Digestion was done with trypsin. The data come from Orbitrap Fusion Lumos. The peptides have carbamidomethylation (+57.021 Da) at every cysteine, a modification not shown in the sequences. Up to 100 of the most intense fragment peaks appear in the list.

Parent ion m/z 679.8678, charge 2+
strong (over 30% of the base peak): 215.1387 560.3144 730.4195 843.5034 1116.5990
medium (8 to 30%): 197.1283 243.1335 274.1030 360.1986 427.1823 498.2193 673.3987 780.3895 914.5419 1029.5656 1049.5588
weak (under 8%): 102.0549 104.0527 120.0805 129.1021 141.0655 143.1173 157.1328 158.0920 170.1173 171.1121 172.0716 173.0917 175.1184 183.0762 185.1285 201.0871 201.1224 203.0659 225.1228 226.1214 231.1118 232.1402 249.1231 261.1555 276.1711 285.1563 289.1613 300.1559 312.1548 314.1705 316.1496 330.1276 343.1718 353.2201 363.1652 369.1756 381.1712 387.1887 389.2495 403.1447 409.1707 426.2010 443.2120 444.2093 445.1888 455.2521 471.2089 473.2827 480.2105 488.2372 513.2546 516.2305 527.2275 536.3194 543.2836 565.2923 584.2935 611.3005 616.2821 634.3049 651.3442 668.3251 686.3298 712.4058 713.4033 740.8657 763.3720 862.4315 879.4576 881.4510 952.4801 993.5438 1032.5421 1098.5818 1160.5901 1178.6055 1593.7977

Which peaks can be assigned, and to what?
- 175.1184: y1 +R
- 232.1402: y2 +G
- 289.1613: y3 +G
- 360.1986: y4 +A
- 473.2827: y5 +I
- 560.3144: y6 +S
- 673.3987: y7 +I
- 730.4195: y8 +G
- 843.5034: y9 +L
- 914.5419: y10 +A
- 1029.5656: y11 +D
- 1116.5990: y12 +S
- 243.1335: b2 +EL
- 445.1888: b4 +SD
- 516.2305: b5 +A
- 686.3298: b7 +LG
- 158.0920: y1-NH3
- 343.1718: y4-NH3
- 543.2836: y6-NH3
- 712.4058: y8-H2O
- 1098.5818: y12-H2O
- 225.1228: b2-H2O
- 312.1548: b3-H2O
- 427.1823: b4-H2O
- 498.2193: b5-H2O
- 611.3005: b6-H2O
- 668.3251: b7-H2O
- 102.0549: a1
- 215.1387: a2
- 488.2372: a5
- 143.1173: int LG-CO
- 157.1328: int AL-CO
- 171.1121: int LG
- 185.1285: int AL
- 201.1224: int LS
- 203.0659: int SD
- 274.1030: int SDA
- 300.1559: int DAL
- 316.1496: int LSD
- 387.1887: int LSDA

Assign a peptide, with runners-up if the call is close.
ELSDALGISIAGGR (firm)

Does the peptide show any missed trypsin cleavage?
There are none.

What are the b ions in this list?
b2, b4, b5 and b7.